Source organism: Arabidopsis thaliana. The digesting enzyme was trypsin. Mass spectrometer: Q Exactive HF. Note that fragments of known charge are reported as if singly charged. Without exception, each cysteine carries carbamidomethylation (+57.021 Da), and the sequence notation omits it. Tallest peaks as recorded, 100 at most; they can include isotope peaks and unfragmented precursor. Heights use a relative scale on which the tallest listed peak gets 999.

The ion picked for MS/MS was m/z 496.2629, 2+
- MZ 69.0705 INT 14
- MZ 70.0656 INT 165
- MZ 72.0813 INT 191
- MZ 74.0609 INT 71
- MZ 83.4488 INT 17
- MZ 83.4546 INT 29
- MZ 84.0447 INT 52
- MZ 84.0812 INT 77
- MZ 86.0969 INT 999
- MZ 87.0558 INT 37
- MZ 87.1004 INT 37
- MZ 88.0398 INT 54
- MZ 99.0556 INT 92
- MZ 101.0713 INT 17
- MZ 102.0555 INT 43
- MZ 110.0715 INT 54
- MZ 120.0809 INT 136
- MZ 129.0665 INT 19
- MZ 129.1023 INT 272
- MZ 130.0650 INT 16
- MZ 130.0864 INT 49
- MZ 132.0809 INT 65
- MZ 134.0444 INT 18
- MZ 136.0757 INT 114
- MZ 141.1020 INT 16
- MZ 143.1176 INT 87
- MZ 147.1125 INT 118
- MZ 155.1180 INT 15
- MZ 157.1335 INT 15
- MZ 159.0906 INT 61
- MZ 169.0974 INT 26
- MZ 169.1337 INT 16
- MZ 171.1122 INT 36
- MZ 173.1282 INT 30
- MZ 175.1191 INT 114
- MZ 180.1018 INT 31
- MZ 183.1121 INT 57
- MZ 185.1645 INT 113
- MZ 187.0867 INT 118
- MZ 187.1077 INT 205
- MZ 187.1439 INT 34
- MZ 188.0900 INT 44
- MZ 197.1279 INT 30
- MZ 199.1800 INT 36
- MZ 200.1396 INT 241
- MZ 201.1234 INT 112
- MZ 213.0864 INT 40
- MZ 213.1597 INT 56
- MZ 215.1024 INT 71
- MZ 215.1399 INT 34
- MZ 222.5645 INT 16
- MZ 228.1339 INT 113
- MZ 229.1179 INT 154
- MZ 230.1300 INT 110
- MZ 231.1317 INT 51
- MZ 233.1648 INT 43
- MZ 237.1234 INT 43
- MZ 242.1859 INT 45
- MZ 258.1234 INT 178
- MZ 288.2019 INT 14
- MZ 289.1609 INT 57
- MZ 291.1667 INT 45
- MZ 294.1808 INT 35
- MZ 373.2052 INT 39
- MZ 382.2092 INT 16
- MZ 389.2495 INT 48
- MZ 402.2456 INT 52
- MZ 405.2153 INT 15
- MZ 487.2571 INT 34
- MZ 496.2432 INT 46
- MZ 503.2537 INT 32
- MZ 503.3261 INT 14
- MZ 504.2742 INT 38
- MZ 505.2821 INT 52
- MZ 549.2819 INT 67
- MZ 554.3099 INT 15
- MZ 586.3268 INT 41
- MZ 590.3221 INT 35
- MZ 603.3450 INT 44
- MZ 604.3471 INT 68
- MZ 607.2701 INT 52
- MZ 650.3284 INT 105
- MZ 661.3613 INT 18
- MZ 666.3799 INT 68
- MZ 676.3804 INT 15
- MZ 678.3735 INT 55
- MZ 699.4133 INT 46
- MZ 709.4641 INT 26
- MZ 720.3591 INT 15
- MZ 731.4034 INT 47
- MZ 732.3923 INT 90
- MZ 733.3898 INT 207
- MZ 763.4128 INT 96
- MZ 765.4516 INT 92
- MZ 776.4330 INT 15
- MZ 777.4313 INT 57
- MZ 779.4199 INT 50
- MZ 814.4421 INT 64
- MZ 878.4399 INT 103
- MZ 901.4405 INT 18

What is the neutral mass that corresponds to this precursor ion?
The calculation (m/z − 1.00728) × 2 returns 990.511 Da.

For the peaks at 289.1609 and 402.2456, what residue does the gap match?
Peak-to-peak difference 113.0847; matches leucine or isoleucine (L/I), residue mass 113.0841.

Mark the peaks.
175.12 -> y1, 289.16 -> y2, 402.25 -> y3, 549.28 -> y4, 650.33 -> y5, 763.41 -> y6, 382.21 -> y6++, 878.44 -> y7, 229.12 -> b2, 586.33 -> y5-CH4SO, 699.41 -> y6-CH4SO, 373.21 -> y6-H2O++, 814.44 -> y7-CH4SO, 201.12 -> a2, 487.26 -> p-H2O++, 74.06 -> immonium T, 86.10 -> immonium L/I, 87.06 -> immonium N, 88.04 -> immonium D, 87.10 -> immonium L/I M+1

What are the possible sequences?
IDLTM[+15.9949]LNR
How sure: firm
Runners-up: none

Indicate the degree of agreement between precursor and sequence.
Calculated m/z 496.2657 implies an error of -5.6 ppm.

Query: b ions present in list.
b2.

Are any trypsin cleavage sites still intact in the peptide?
There are none.